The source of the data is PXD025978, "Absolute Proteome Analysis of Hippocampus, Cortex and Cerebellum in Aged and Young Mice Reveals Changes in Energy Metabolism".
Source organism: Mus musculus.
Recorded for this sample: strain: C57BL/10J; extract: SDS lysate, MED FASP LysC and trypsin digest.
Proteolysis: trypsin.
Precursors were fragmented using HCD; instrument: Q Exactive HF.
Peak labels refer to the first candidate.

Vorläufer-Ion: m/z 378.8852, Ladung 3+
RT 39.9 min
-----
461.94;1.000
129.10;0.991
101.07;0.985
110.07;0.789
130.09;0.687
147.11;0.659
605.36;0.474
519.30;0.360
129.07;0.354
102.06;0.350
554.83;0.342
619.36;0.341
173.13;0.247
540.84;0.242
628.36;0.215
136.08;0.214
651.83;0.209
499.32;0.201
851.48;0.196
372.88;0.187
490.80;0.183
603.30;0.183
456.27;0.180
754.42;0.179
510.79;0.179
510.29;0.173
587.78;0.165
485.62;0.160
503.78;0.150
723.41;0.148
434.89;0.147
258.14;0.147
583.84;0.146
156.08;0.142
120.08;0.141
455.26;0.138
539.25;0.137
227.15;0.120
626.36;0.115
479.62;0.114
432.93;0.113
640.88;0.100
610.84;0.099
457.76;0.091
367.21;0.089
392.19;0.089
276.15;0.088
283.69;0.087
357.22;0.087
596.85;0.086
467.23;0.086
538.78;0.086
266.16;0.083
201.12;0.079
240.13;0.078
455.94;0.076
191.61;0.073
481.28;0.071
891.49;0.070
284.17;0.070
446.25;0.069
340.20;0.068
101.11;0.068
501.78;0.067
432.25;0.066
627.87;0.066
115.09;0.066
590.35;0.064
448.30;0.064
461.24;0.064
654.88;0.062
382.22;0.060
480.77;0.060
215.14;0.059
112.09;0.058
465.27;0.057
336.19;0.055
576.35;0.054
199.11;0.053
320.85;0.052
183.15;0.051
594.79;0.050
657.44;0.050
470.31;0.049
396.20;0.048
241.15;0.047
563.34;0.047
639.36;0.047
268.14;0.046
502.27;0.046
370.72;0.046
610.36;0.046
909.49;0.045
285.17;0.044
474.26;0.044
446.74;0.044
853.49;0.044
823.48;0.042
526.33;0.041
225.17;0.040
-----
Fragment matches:
129.10	y1-H2O
101.07	Imm-Q
110.07	Imm-H
130.09	y1-NH3
147.11	y1
519.30	y8²⁺
102.06	Imm-E
851.48	b7
372.88	p-H2O³⁺
510.79	y8-NH3²⁺
510.29	y8-H2O²⁺
723.41	b6
266.16	y2-H2O
191.61	b3²⁺
284.17	y2
101.11	Imm-K
382.22	b3
112.09	Imm-R-NH3
241.15	b4²⁺
823.48	a7
Proposed peptides:
  PQRVLEQHK [99%]
Modifications: none
Elemental formula: C49H83N17O14
Calculated mass: 1133.6305 Da
Error: +2.8 ppm
Bond coverage: 6 of 8
Neutral mass: 1133.634 Da
Termini: one end was not made by the enzyme
Order taken from the database: Q2-R3, L5-E6